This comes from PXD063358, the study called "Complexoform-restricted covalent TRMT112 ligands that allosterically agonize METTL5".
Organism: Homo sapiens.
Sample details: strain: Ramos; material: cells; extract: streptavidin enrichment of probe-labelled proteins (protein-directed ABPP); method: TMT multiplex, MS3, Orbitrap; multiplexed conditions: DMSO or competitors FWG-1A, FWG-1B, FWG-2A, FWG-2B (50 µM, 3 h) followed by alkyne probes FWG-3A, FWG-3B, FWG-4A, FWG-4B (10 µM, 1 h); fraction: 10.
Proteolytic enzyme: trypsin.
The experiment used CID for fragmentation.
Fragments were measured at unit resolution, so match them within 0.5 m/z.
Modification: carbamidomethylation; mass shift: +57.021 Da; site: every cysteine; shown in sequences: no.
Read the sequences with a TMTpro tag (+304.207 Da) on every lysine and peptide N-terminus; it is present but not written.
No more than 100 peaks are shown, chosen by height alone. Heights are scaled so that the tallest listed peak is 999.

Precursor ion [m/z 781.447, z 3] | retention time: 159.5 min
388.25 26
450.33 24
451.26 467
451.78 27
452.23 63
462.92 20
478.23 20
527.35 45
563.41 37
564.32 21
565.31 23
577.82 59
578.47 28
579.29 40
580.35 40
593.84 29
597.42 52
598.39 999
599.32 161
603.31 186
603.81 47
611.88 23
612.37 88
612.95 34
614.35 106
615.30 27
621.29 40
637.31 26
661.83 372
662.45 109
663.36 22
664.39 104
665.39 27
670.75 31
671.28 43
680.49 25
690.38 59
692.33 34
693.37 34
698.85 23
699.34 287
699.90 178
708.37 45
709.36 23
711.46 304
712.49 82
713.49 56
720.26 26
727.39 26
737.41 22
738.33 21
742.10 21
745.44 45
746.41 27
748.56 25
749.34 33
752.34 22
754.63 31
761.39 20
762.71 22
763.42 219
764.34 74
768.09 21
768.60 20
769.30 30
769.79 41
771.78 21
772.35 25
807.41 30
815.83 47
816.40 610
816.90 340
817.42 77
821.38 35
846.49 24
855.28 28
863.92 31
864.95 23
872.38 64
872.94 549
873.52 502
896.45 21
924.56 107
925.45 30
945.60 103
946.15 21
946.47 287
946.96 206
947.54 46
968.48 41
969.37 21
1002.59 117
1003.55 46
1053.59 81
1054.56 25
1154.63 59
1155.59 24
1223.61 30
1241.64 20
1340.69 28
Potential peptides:
#1 M[+15.9949]LVLFETSVGYAIFK, 0.99
Molecular formula: C99[13C]14H178N18[15N]4O28S
Theoretical neutral mass: 2341.3253 Da
Bond coverage: 11 of 14
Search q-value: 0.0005
From protein: Nucleolar protein 58 (NOP58, Q9Y2X3)
Position in protein: 1-15
Species: Homo sapiens
Precursor neutral mass: 2341.319 Da
Residues the ladder does not order: M1-L2, L4-F5, Y11-A12
Peak labels:
m/z 451.26: y1
m/z 598.39: y2
m/z 711.46: y3
m/z 945.60: y5
m/z 1002.59: y6
m/z 565.31: b2
m/z 664.39: b3
m/z 924.56: b5
m/z 1053.59: b6
m/z 1154.63: b7
m/z 1241.64: b8
m/z 1340.69: b9
m/z 699.34: b10 2+
m/z 816.40: b12 2+
m/z 872.94: b13 2+
m/z 946.96: b14 2+
m/z 612.37: b8-H2O 2+
m/z 661.83: b9-H2O 2+
m/z 599.32: y2 13C
m/z 665.39: b3 13C
m/z 712.49: y3 13C
m/z 925.45: b5 13C
m/z 1003.55: y6 13C
m/z 1054.56: b6 13C
m/z 1155.59: b7 13C